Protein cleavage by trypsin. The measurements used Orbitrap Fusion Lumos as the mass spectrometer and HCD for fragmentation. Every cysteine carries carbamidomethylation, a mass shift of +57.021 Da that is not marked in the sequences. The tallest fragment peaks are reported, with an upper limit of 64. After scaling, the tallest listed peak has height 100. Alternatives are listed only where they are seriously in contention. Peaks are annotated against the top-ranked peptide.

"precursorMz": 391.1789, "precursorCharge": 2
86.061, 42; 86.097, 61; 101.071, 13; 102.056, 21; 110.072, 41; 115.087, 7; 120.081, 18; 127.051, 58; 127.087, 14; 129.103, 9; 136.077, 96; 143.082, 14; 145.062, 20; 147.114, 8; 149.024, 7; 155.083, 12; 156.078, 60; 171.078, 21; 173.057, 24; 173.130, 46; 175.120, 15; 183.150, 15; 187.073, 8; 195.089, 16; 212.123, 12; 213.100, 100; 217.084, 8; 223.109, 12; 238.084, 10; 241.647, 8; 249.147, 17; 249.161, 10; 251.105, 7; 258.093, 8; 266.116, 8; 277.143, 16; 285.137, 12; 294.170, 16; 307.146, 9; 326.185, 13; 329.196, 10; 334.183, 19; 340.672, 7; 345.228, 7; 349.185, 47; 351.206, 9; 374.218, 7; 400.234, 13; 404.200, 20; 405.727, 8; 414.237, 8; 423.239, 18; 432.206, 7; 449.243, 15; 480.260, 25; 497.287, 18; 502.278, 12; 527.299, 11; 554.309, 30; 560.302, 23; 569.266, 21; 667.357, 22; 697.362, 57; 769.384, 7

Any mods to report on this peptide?
No.

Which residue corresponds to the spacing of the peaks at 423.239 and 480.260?
For a gap of 57.021, the match is glycine (G), with residue mass 57.021.

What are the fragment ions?
y1	156.078
y2	213.100
y3	326.185
y4	423.239
y4(2+)	212.123
y5	480.260
b2	173.057
b6	569.266
y2-H2O	195.089
a2	145.062
imm L/I	86.097
imm E	102.056
imm H	110.072

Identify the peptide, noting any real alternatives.
GDEGPIGH, 0.99

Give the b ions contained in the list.
b2 and b6.